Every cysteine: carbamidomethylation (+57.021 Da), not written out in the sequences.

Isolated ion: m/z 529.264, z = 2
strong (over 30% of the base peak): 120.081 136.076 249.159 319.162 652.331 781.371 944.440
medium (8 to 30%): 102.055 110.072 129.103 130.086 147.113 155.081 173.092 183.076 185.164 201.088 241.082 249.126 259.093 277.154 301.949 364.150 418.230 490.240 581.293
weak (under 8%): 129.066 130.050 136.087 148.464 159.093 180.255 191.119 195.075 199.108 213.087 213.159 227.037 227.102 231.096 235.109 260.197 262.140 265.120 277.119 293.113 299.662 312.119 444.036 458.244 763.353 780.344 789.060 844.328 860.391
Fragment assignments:
147.11: y1
262.14: y2
319.16: y3
418.23: y4
581.29: y5
652.33: y6
781.37: y7
944.44: y8
277.15: b2
129.10: y1-H2O
130.09: y1-NH3
249.16: a2
173.09: int. EA-CO
183.08: int. EA-H2O
201.09: int. EA
235.11: int. AY
265.12: int. YE-CO
293.11: int. YE
364.15: int. YEA
102.06: immonium E
136.08: immonium Y
Potential peptides: {"IYEAYVGDK": "99%"}
Share of listed intensity explained: 71%

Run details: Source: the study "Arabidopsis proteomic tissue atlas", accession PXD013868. In terms of species, the sample is from Arabidopsis thaliana. Sample conditions: strain: Columbia-0; genotype: wild type. The protein sample was treated with trypsin for digestion. Mass spectrometer: Q Exactive HF. Fragmentation method: HCD.